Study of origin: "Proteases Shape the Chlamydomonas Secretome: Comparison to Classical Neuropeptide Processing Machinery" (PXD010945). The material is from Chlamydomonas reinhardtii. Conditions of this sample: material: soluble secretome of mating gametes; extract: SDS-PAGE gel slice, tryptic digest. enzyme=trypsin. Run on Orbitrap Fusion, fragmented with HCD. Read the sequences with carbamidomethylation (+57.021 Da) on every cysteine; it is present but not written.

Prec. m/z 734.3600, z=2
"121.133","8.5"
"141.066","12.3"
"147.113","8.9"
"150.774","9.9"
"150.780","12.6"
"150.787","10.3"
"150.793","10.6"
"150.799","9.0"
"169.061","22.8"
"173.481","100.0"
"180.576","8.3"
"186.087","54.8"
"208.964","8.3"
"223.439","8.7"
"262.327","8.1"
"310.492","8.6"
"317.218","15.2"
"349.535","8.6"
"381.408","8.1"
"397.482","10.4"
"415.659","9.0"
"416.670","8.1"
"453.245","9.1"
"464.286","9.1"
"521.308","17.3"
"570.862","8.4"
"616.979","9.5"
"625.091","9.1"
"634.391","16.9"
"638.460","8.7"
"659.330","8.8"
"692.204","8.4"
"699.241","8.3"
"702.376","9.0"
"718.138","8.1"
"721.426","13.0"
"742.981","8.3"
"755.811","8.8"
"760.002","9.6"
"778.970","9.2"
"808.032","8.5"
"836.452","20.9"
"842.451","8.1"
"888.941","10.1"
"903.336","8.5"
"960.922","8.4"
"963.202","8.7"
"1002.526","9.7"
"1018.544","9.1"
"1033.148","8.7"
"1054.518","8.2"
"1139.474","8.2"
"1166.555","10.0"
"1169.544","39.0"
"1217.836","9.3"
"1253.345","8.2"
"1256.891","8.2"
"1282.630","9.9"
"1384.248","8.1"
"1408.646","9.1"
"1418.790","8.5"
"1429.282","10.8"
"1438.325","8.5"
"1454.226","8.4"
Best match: ANIDW(diox)DSLGFGLK
How sure: 90%
Modified residues: dioxidation on W5; Elemental formula: C66H98N16O22; Theoretical neutral mass: 1466.7042 Da; Intensity explained: 30%; Source protein: Branched-chain-amino-acid aminotransferase (CHLRE_05g245900v5, A0A2K3DS60); Residues: 58-70
Peak labels:
* 147.113 = y1
* 169.061 = b2-NH3
* 186.087 = b2
* 317.218 = y3
* 464.286 = y4
* 521.308 = y5
* 634.391 = y6
* 721.426 = y7
* 836.452 = y8
* 1054.518 = y9
* 1169.544 = y10
* 1282.630 = y11